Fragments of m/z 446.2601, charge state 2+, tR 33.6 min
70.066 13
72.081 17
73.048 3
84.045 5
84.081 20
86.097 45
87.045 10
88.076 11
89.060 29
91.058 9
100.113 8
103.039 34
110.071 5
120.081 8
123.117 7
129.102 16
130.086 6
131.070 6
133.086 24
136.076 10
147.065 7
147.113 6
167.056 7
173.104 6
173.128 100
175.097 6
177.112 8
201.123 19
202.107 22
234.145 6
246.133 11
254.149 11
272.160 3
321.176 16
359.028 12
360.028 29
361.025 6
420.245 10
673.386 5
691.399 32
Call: SLGTIVSSK
Posterior probability: 99%
Mods: none; Calculated mass: 890.5073 Da; Precursor mass error: -1.8 ppm; Explained intensity: 51%; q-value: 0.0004; Protein: Copine-2 (CPNE2, Q96FN4); Observed mass: 890.506 Da; Order taken from the database: S1-L2, G3-I5
Peak assignments:
70.066 13 n/a
72.081 17 immonium V
73.048 3 n/a
84.045 5 n/a
84.081 20 immonium K-NH3
86.097 45 immonium L/I
87.045 10 n/a
88.076 11 n/a
89.060 29 n/a
91.058 9 n/a
100.113 8 n/a
103.039 34 n/a
110.071 5 n/a
120.081 8 n/a
123.117 7 n/a
129.102 16 y1-H2O
130.086 6 y1-NH3
131.070 6 n/a
133.086 24 n/a
136.076 10 n/a
147.065 7 n/a
147.113 6 y1
167.056 7 n/a
173.104 6 n/a
173.128 100 a2
175.097 6 n/a
177.112 8 n/a
201.123 19 b2
202.107 22 n/a
234.145 6 y2
246.133 11 n/a
254.149 11 LGT-H2O internal
272.160 3 LGT internal
321.176 16 y3
359.028 12 n/a
360.028 29 n/a
361.025 6 n/a
420.245 10 y4
673.386 5 y7-H2O
691.399 32 y7

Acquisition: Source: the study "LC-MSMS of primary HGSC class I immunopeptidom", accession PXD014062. The sample comes from Homo sapiens. Keep in mind that nobody digested this sample with a protease before measuring it. Acquisition instrument: Q Exactive HF.